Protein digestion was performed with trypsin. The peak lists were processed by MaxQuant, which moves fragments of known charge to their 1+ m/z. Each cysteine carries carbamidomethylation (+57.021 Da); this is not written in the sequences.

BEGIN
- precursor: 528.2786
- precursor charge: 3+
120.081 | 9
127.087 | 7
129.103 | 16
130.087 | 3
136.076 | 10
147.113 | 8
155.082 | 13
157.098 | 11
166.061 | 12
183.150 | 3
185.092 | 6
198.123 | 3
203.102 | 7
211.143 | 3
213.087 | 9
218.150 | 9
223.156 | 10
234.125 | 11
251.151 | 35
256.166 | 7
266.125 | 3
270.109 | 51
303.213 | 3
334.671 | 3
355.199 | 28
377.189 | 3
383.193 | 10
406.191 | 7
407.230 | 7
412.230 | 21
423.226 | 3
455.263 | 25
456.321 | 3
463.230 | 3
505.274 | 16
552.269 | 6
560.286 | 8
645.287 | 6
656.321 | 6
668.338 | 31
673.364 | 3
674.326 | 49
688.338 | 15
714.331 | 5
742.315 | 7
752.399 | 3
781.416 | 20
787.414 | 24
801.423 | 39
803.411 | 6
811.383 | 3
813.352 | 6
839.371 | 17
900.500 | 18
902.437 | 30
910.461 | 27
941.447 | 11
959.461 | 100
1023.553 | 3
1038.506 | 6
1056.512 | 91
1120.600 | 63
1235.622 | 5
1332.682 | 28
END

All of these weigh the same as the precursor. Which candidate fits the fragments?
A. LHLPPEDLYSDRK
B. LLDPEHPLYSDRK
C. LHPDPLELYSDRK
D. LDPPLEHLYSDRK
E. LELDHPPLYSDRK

Result: C, LHPDPLELYSDRK.

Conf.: 99%
Ions assigned: 129.103 [y1-H2O], 130.087 [y1-NH3], 136.076 [immonium Y], 147.113 [y1], 223.156 [a2], 251.151 [b2], 303.213 [y2], 334.671 [y5^2], 423.226 [internal PDPL], 463.230 [b4], 505.274 [y4], 552.269 [internal PDPLE], 560.286 [b5], 668.338 [y5], 673.364 [b6], 781.416 [y6], 910.461 [y7], 1023.553 [y8], 1120.600 [y9], 1235.622 [y10], 1332.682 [y11]